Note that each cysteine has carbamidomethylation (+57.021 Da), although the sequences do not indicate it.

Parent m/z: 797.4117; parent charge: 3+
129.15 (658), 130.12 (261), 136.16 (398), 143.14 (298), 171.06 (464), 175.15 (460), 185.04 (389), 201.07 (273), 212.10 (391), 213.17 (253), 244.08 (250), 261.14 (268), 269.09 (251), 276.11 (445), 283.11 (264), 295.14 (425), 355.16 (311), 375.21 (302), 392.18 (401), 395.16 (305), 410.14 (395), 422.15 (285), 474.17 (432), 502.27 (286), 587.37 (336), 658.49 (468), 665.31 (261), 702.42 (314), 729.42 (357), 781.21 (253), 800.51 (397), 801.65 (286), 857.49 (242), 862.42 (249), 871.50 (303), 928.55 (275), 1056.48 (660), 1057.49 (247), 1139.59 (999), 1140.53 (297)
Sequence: AVSPLVVQM[Oxidation]YM[Oxidation]PNGAAAAIGLER
Probability correct: 0.99
Chemical formula: C104H172N28O32S2
Calculated monoisotopic mass: 2389.2134 Da
Mass error: -0.0 ppm
Bonds covered: 11 of 22
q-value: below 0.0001
Protein: 3-oxoacyl-[acyl-carrier-protein] synthase 2 (MSMEG_4328, A0R0B5)
Species: Mycolicibacterium smegmatis
Measured neutral mass: 2389.213 Da
Stretches of unproven order: A1-V2, S3-P4, L5-M11, P12-N13, G20-E22
Peak annotations:
- imm Y, 136.16
- a2, 143.14
- b2, 171.06
- y1, 175.15
- b4, 355.16
- y4, 474.17
- y5, 587.37
- y6, 658.49
- y7, 729.42
- y8, 800.51
- y9, 871.50
- y10, 928.55
- y12, 1139.59
- y12 isotope, 1140.53

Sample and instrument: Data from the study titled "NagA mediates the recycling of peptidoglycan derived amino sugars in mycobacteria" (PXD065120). This one is from Mycolicibacterium smegmatis. The sample: material: whole cells; medium: Middlebrook 7H9; time: mid-exponential phase (OD600 0.8); genotype: nagA deletion mutant. Enzyme used for proteolysis: trypsin. The instrument in this experiment was Orbitrap Fusion. Low-resolution MS/MS; allow 0.5 m/z on fragment masses.